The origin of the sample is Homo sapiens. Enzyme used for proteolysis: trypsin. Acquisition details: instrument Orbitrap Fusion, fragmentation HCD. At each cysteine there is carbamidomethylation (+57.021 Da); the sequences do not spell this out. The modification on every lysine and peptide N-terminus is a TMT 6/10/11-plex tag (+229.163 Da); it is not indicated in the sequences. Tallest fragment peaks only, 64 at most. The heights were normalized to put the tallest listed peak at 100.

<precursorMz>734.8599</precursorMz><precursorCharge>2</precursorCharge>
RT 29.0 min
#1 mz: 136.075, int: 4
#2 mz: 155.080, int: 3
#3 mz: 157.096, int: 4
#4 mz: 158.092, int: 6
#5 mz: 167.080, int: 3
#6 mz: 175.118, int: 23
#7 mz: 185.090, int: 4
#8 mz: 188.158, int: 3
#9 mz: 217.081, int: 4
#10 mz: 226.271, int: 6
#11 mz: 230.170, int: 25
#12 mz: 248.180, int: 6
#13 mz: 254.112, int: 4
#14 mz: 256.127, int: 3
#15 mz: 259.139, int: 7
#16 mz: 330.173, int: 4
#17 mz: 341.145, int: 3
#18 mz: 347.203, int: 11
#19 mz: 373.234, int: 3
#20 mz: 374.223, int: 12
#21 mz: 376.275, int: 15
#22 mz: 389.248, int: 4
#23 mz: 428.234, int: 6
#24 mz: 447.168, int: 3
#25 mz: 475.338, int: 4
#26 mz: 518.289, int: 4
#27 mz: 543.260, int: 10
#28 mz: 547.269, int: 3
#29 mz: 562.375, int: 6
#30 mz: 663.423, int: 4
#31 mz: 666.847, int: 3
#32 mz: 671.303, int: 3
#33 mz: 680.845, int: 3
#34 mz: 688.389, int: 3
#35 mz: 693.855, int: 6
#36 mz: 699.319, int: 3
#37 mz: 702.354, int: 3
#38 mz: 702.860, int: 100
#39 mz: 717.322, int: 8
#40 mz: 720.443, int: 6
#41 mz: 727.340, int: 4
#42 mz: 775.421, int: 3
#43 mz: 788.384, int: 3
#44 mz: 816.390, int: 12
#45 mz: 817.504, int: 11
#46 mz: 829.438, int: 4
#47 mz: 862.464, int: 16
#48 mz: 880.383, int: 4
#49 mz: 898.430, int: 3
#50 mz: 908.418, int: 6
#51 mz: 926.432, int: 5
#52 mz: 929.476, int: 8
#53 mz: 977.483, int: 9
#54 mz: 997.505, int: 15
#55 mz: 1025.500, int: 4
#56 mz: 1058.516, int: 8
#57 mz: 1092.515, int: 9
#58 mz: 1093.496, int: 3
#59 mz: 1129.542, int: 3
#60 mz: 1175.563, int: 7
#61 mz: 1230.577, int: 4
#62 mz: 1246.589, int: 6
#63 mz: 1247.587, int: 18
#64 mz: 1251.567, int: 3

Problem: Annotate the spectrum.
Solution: 175.118 (y1) | 347.203 (y3) | 688.389 (y6) | 775.421 (y7) | 862.464 (y8) | 977.483 (y9) | 1092.515 (y10) | 880.383 (b6) | 158.092 (y1-NH3) | 259.139 (y2-NH3) | 330.173 (y3-NH3) | 428.234 (b2-CH4SO) | 543.260 (b3-CH4SO) | 717.322 (b5-CH4SO) | 816.390 (b6-CH4SO) | 929.476 (b7-CH4SO) | 1058.516 (b8-CH4SO) | 1175.563 (b9-H2O) | 702.860 (precursor-CH4SO(2+)) | 230.170 (cleaved tag)

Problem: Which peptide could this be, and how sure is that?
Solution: M[Oxidation]DDSSVLEATR (very strong)

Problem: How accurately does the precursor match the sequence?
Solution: The theoretical m/z is 734.8612, which gives an error of -1.7 ppm.

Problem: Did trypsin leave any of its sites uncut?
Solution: Missed sites: 0.

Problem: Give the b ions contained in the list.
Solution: b6.